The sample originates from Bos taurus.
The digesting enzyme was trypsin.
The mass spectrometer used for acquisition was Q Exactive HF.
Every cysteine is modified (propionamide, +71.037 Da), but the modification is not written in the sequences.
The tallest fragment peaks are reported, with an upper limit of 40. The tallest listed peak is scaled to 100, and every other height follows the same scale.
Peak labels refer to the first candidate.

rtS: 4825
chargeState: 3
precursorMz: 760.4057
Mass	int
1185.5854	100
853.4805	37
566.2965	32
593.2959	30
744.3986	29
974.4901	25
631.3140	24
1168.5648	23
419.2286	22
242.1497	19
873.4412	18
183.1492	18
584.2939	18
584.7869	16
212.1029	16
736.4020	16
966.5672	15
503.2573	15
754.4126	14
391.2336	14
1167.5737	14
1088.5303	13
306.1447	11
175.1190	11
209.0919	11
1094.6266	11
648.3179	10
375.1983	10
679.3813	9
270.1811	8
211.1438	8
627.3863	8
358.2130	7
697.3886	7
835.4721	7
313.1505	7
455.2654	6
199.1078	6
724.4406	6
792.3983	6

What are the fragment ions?
1185.5854: y10, 853.4805: b8, 566.2965: b5-H2O, 593.2959: y10²⁺, 744.3986: y6, 974.4901: y8, 631.3140: y5, 1168.5648: y10-NH3, 419.2286: b4-H2O, 242.1497: int. LQ, 873.4412: y7, 183.1492: int. PL-CO, 584.2939: y10-H2O²⁺, 584.7869: y10-NH3²⁺, 212.1029: int. PN, 736.4020: b7-H2O, 966.5672: b9, 503.2573: y4, 754.4126: b7, 1167.5737: y10-H2O, 1088.5303: y9, 306.1447: b3-H2O, 175.1190: y1, 209.0919: b2-H2O, 1094.6266: b10, 648.3179: y11-H2O²⁺, 375.1983: y3, 679.3813: b6-H2O, 270.1811: int. LGV, 211.1438: int. PL, 627.3863: int. PLFLGV, 358.2130: int. PLF, 697.3886: b6, 835.4721: b8-H2O, 313.1505: int. PNT, 455.2654: int. PPLF, 199.1078: a2

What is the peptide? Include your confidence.
EPPLFLGVLQPNTELQQAER
Confidence in the match: secure

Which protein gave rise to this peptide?
Adipocyte plasma membrane-associated protein (APMAP, A0AAA9SP03), residues 134 to 153.

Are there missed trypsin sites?
None were missed.

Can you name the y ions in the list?
y1, y3, y4, y5, y6, y7, y8, y9 and y10.

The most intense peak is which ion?
The ion observed at m/z 1185.5854 is y10. It represents the last 10 residues (PNTELQQAER), charge 1+.